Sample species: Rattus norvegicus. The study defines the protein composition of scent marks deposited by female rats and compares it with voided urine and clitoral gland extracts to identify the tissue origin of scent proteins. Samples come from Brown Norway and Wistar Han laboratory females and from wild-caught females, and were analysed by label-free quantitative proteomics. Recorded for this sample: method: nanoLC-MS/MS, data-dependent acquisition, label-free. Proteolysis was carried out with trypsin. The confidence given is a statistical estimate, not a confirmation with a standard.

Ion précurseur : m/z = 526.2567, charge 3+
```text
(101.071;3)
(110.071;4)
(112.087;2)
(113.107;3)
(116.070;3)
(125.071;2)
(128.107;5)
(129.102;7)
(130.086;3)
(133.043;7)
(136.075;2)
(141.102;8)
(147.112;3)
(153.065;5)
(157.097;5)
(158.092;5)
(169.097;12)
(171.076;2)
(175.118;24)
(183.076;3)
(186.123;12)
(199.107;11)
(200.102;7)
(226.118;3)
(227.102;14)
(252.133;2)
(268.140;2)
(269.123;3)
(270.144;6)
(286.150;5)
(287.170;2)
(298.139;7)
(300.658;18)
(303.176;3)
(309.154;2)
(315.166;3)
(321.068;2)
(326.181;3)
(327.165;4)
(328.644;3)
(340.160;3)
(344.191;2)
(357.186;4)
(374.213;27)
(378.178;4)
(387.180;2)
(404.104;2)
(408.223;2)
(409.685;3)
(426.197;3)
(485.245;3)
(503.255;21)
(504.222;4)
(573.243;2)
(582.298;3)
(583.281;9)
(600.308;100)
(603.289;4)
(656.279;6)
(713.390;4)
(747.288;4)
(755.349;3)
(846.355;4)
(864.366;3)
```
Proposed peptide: (cam)-VGTKC(cam)C(cam)TLPEAQR
Est. probability: 0.70
Measured neutral mass: 1575.748 Da
Identified fragments:
m/z 175.12: y1 +R
m/z 303.18: y2 +Q
m/z 374.21: y3 +A
m/z 503.26: y4 +E
m/z 252.13: y4++
m/z 600.31: y5 +P
m/z 300.66: y5++
m/z 713.39: y6 +L
m/z 157.10: b1 +(cam)-V
m/z 315.17: b3 +GT
m/z 603.29: b5 +KC(cam)
m/z 864.37: b7 +C(cam)T
m/z 158.09: y1-NH3
m/z 286.15: y2-NH3
m/z 357.19: y3-NH3
m/z 485.25: y4-H2O
m/z 582.30: y5-H2O
m/z 583.28: y5-NH3
m/z 846.36: b7-H2O
m/z 129.10: a1
m/z 186.12: a2
m/z 287.17: a3
m/z 199.11: PE-CO internal
m/z 200.10: AQ internal
m/z 227.10: PE internal
m/z 298.14: PEA internal
m/z 321.07: C(cam)C(cam) internal
m/z 426.20: PEAQ internal
m/z 101.07: immonium Q
m/z 112.09: immonium R-NH3
m/z 133.04: immonium C(cam)